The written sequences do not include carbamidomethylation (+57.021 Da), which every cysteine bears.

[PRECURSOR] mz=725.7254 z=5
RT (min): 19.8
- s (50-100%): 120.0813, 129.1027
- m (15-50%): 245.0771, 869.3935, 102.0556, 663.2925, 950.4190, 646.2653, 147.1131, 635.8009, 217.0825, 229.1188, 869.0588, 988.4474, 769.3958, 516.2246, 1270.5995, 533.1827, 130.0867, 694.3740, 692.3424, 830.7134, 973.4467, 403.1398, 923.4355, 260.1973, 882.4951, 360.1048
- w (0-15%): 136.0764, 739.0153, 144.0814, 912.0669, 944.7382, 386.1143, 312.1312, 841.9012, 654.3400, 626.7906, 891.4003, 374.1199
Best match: INGCAFLDEDEEEEKYGNQIEEDEHNEKIK, 0.90
Theoretical neutral mass: 3623.5846 Da
Share of listed intensity explained: 79%
Bonds covered: 12 of 29
From protein: Gametocyte surface protein P230 (PFS230, P68874)
Protein's organism: Plasmodium falciparum
Fragment annotation: 147.1131 (y1); 260.1973 (y2); 1270.5995 (y10); 635.8009 (y10²⁺); 692.3424 (y11²⁺); 841.9012 (y14²⁺); 923.4355 (y15²⁺); 830.7134 (y20³⁺); 869.0588 (y21³⁺); 912.0669 (y22³⁺); 950.4190 (y23³⁺); 516.2246 (b5); 663.2925 (b6); 891.4003 (b8); 129.1027 (y1-H2O); 130.0867 (y1-NH3); 626.7906 (y10-H2O²⁺); 646.2653 (b6-NH3); 217.0825 (DE-CO internal); 229.1188 (LD internal); 245.0771 (DE internal); 360.1048 (DED internal); 374.1199 (EDE internal); 403.1398 (NGCA internal); 102.0556 (imm E); 120.0813 (imm F); 136.0764 (imm Y); 869.3935 (y21³⁺+i)

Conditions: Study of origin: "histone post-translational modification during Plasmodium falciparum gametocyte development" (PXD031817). The biological material was derived from Plasmodium falciparum 3D7. The study characterizes histone post-translational modifications in Plasmodium falciparum gametocytes across development. Histones were extracted from early (day 4, stage II), middle (day 8, stage III-IV) and late (day 12, stage V) gametocytes and analysed by mass spectrometry. Saponin-released gametocytes lysed in Triton buffer; histones acid-extracted (0.25 M HCl), TCA-precipitated, separated by SDS-PAGE, three gel slices digested with trypsin, chymotrypsin or elastase; NanoAcquity nanoLC coupled to Q Exactive Plus Orbitrap MS/MS. Recorded for this sample: strain: 3D7; material: gametocytes; extract: acid-extracted histones, in-gel digest. Digestion enzyme: trypsin. Mass spectrometer: Q Exactive Plus.